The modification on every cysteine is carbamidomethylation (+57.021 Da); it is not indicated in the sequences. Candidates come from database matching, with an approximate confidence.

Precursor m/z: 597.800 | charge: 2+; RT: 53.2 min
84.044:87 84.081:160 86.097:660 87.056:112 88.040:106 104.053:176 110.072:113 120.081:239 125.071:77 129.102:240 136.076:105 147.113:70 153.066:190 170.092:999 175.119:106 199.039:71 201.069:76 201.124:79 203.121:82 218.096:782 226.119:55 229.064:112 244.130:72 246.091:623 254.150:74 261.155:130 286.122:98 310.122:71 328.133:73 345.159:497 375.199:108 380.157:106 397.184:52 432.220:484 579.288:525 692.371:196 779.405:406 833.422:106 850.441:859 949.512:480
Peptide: NMVASLFGNNK
Posterior probability: 0.99
PTMs: none | Formula: C51H83N15O16S | Monoisotopic mass: 1193.5863 Da | Share of listed intensity explained: 74% | Bonds covered: 9 of 10 | Protein: Disulfide oxidoreductase, putative (A0A3Q0KMX7) | Taxon: Schistosoma mansoni
Explained peaks: 84.081 immonium K-NH3; 86.097 immonium L/I; 87.056 a1+; 104.053 immonium M; 120.081 immonium F; 129.102 y1-H2O+; 147.113 y1+; 201.124 int SL; 218.096 a2+; 229.064 b2-NH3+; 244.130 y2-NH3+; 246.091 b2+; 261.155 y2+; 328.133 b3-NH3+; 345.159 b3+; 375.199 y3+; 432.220 y4+; 579.288 y5+; 692.371 y6+; 779.405 y7+; 833.422 y8-NH3+; 850.441 y8+; 949.512 y9+

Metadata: Species sampled: Schistosoma mansoni. Conditions of this sample: material: esophageal fragment; time: adult, 45 days after mouse infection. Enzymatic digestion was performed using trypsin.